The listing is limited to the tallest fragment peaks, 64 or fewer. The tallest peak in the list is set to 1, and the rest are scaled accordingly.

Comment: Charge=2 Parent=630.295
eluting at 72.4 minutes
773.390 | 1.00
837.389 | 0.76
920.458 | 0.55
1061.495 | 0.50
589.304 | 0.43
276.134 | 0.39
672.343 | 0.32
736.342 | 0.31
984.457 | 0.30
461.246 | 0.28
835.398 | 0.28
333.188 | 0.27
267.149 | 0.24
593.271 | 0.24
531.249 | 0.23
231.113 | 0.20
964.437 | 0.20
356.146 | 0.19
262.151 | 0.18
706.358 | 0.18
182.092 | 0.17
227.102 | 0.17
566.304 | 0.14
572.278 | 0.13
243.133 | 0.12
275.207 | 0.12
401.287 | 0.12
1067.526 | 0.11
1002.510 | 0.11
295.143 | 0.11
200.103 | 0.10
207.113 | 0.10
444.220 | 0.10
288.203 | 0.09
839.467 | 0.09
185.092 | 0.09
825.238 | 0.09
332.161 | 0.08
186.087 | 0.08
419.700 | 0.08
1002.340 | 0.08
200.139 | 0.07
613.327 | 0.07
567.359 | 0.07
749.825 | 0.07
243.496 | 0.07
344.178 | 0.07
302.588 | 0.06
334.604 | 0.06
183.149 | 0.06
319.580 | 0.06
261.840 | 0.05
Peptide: GAFFTM[+15.9949]QQASR
Confidence: 99%
Modifications: oxidation on M6; Elemental formula: C54H82N16O17S; Measured neutral mass: 1258.575 Da
Interpreted peaks: y7-CH4SO 773.390, y7 837.389, y8-CH4SO 920.458, y5 589.304, b3 276.134, y6-CH4SO 672.343, y6 736.342, y8 984.457, y4 461.246, y3 333.188, y10-NH3 2+ 593.271, y2 262.151, y5-NH3 572.278, y9-CH4SO 1067.526, y4-NH3 444.220
Apparently also in the isolation window: QAPEEISEAMR/2 at m/z 630.80, with b2 200.103, y6 706.358, y7 835.398, y8 964.437, y9 1061.495

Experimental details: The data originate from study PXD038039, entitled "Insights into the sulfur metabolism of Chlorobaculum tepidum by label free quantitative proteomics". The sample material stems from Chlorobaculum tepidum TLS. The sample: material: whole cell lysate; time: 40 hours post incubation. The peptides come from proteins digested with trypsin. How were the ions fragmented? By HCD.